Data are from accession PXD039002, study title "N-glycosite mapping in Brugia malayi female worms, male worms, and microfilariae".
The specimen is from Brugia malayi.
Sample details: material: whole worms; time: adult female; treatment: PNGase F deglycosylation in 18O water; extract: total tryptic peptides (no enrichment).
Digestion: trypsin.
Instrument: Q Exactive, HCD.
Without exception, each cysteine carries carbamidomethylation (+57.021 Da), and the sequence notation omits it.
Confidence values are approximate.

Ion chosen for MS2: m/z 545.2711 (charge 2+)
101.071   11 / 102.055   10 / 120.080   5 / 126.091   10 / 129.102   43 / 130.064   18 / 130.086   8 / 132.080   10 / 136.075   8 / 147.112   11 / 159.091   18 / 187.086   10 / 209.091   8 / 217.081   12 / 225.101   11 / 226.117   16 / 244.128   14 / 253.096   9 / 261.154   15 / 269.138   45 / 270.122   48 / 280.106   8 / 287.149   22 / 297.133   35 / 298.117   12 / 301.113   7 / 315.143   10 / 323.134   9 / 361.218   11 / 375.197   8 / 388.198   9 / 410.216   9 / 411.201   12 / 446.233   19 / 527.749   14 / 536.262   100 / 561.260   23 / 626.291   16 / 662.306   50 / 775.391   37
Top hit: QWLTDANNK (99%)
Modified residues: none
Share of listed intensity explained: 67%
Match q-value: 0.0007
From protein: TAR DNA-binding protein 43 N-terminal domain-containing protein (Bm9363, A0A4E9F1C6)
Order taken from the database: Q1-W2
Fragment assignments:
101.071   11 a1+ / 102.055   10 ? / 120.080   5 ? / 126.091   10 ? / 129.102   43 y1-H2O+ / 130.064   18 ? / 130.086   8 y1-NH3+ / 132.080   10 ? / 136.075   8 ? / 147.112   11 y1+ / 159.091   18 immonium W / 187.086   10 ? / 209.091   8 ? / 217.081   12 int TD / 225.101   11 ? / 226.117   16 ? / 244.128   14 y2-NH3+ / 253.096   9 ? / 261.154   15 y2+ / 269.138   45 ? / 270.122   48 ? / 280.106   8 ? / 287.149   22 a2+ / 297.133   35 b2-H2O+ / 298.117   12 b2-NH3+ / 301.113   7 int DAN / 315.143   10 b2+ / 323.134   9 ? / 361.218   11 ? / 375.197   8 y3+ / 388.198   9 y7++ / 410.216   9 b3-H2O+ / 411.201   12 b3-NH3+ / 446.233   19 y4+ / 527.749   14 ? / 536.262   100 p-H2O++ / 561.260   23 y5+ / 626.291   16 b5-H2O+ / 662.306   50 y6+ / 775.391   37 y7+